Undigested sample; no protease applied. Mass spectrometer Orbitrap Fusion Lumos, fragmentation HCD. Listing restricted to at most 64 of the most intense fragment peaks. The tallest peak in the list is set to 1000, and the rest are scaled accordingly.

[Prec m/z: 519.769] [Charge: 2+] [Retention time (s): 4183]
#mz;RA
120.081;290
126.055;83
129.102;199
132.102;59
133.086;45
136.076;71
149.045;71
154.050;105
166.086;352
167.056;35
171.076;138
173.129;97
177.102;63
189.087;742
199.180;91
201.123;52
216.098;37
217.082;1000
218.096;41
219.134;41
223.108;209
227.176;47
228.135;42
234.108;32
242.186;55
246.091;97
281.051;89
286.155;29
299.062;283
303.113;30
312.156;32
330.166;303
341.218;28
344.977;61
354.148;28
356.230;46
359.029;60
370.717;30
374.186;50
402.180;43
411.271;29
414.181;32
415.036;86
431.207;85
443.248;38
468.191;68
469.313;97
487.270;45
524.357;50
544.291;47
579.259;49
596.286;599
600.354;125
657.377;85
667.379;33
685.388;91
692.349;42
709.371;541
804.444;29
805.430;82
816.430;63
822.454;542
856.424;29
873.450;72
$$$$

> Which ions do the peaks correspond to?
217.08	b2
189.09	a2
596.29	y5
822.45	y7
709.37	y6
166.09	y1
330.17	b3
120.08	immonium F
223.11	y2
246.09	internal NM
469.31	internal LLKN
199.18	internal LL-CO
685.39	b6
431.21	internal KNMG
805.43	y7-NH3
873.45	b8
468.19	y4
816.43	b7
242.19	internal LK
374.19	internal KNM
579.26	y5-NH3
227.18	internal LL
356.23	internal LKN
487.27	internal LKNM
692.35	y6-NH3
218.10	internal NM-CO
443.25	b4
667.38	b6-H2O
312.16	b3-H2O
303.11	internal NMG
856.42	b8-NH3
354.15	y3

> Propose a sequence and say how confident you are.
SELLKNMGF (confidence 99%)

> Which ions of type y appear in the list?
y1, y2, y3, y4, y5, y6 and y7.